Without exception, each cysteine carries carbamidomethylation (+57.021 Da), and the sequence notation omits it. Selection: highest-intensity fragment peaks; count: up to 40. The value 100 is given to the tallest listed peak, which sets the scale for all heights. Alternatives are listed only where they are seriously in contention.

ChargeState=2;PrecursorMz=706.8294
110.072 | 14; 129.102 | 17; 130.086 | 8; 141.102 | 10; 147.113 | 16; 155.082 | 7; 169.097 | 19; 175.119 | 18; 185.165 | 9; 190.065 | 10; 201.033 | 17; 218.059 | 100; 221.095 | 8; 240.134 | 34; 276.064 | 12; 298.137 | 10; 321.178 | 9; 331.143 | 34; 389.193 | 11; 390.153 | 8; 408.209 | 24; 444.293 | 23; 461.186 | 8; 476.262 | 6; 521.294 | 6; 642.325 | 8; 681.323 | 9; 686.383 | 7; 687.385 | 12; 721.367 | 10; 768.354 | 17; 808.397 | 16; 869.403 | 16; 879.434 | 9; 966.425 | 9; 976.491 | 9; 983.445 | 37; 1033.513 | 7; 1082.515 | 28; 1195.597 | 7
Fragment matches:
* 147.113 = y1+ +K
* 321.178 = y3+ +SS
* 408.209 = y4+ +S
* 521.294 = y5+ +I
* 681.323 = y6+ +C
* 768.354 = y7+ +S
* 869.403 = y8+ +T
* 983.445 = y9+ +N
* 1082.515 = y10+ +V
* 1195.597 = y11+ +I
* 218.059 = b2+ +GC
* 331.143 = b3+ +I
* 129.102 = y1-H2O+
* 130.086 = y1-NH3+
* 966.425 = y9-NH3+
* 190.065 = a2+
Ranked matches: {"GCIVNTSCISSSK": "99%"}
Modified residues: only the fixed ones; Calculated mass: 1411.6436 Da; Precursor mass error: +0.5 ppm; Intensity explained: 54%; Cleavages seen: 10 of 12; Neutral mass: 1411.644 Da; Order not fixed by the main ion series: G1-C2

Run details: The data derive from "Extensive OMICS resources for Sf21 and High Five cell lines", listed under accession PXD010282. The study covers Spodoptera frugiperda and Trichoplusia ni. Sample conditions: strain: Sf21; material: cells; extract: tryptic peptides, high pH reversed-phase prefractionated; method: MaxQuant Andromeda peak list, HCD FTMS. The proteins were cleaved with trypsin. Multiply charged fragments may be listed at their singly charged m/z, since the data were charge-deconvoluted.